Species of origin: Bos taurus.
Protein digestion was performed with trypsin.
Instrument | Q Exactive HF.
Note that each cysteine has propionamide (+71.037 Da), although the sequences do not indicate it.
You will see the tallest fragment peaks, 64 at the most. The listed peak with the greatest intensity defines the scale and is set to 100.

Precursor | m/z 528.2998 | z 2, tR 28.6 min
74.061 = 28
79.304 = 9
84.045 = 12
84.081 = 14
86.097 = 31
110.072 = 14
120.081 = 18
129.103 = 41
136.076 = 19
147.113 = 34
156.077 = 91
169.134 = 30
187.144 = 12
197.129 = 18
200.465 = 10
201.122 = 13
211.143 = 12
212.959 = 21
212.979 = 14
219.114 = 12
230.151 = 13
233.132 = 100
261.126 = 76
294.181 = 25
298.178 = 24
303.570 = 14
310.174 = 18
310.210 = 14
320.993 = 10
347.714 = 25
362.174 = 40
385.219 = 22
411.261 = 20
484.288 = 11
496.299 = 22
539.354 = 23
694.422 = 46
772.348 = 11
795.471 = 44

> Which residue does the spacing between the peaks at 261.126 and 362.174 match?
The spacing of 101.048 matches threonine (T), whose residue mass is 101.048.

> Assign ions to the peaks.
y1 156.077; y3 385.219; y4 484.288; y6 694.422; y6 2+ 347.714; y7 795.471; b2 261.126; b3 362.174; b2-CH4SO 197.129; b3-CH4SO 298.178; a2 233.132; p-CH4SO 2+ 496.299; VT internal 201.122; PL internal 211.143; TK internal 230.151; PLV internal 310.210; TPLV internal 411.261; PLVTK internal 539.354; immonium T 74.061; immonium K-NH3 84.081; immonium L/I 86.097; immonium H 110.072

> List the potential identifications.
M[Oxidation]ITPLVTKH
Match probability: 0.99

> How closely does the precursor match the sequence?
The calculated m/z equals 528.2995; accordingly, the error equals +0.5 ppm.